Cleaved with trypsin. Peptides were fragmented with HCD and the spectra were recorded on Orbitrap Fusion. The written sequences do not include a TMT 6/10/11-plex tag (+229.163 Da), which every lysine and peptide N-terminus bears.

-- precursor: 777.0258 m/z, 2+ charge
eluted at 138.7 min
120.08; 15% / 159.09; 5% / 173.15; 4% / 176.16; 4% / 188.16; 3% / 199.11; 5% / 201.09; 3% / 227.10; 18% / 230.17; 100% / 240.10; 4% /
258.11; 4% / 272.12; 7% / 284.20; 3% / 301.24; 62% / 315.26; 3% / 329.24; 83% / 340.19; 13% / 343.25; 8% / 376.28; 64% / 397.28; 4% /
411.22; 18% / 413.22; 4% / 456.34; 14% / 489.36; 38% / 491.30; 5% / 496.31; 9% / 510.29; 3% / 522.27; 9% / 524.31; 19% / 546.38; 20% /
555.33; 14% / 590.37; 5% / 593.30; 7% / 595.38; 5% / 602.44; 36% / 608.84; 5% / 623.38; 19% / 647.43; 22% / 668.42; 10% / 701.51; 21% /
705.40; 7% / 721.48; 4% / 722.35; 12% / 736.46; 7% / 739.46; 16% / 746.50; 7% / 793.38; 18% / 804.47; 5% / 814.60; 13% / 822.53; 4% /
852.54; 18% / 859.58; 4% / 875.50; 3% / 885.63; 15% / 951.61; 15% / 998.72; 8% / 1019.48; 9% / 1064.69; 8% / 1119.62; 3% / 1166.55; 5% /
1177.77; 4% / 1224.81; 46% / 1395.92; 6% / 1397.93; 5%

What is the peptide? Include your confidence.
VPEIALVIIK
How sure: confident, 99%

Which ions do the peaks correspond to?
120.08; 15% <none> / 159.09; 5% <none> / 173.15; 4% <none> / 176.16; 4% <none> / 188.16; 3% <none> / 199.11; 5% <int(PE-CO)> / 201.09; 3% <none> / 227.10; 18% <int(PE)> / 230.17; 100% <tag ion> / 240.10; 4% <none> /
258.11; 4% <none> / 272.12; 7% <none> / 284.20; 3% <int(ALV)> / 301.24; 62% <a1> / 315.26; 3% <none> / 329.24; 83% <b1> / 340.19; 13% <int(PEI)> / 343.25; 8% <none> / 376.28; 64% <y1> / 397.28; 4% <int(IALV)> /
411.22; 18% <int(PEIA)> / 413.22; 4% <none> / 456.34; 14% <none> / 489.36; 38% <y2> / 491.30; 5% <none> / 496.31; 9% <none> / 510.29; 3% <none> / 522.27; 9% <none> / 524.31; 19% <int(PEIAL)> / 546.38; 20% <none> /
555.33; 14% <b3> / 590.37; 5% <none> / 593.30; 7% <none> / 595.38; 5% <none> / 602.44; 36% <y3> / 608.84; 5% <none> / 623.38; 19% <int(PEIALV)> / 647.43; 22% <none> / 668.42; 10% <b4> / 701.51; 21% <y4> /
705.40; 7% <none> / 721.48; 4% <none> / 722.35; 12% <none> / 736.46; 7% <none> / 739.46; 16% <b5> / 746.50; 7% <none> / 793.38; 18% <none> / 804.47; 5% <none> / 814.60; 13% <y5> / 822.53; 4% <none> /
852.54; 18% <b6> / 859.58; 4% <none> / 875.50; 3% <none> / 885.63; 15% <y6> / 951.61; 15% <b7> / 998.72; 8% <y7> / 1019.48; 9% <none> / 1064.69; 8% <b8> / 1119.62; 3% <none> / 1166.55; 5% <none> /
1177.77; 4% <b9> / 1224.81; 46% <y9> / 1395.92; 6% <none> / 1397.93; 5% <none>

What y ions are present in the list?
y1, y2, y3, y4, y5, y6, y7 and y9.

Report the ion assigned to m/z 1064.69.
You are looking at b8 at m/z 1064.69, which corresponds to the first 8 residues (VPEIALVI), charge 1+.

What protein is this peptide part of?
5'-3' exoribonuclease 1 (pcm, Q9XZU2), residues 1131 to 1140.

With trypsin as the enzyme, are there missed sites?
No.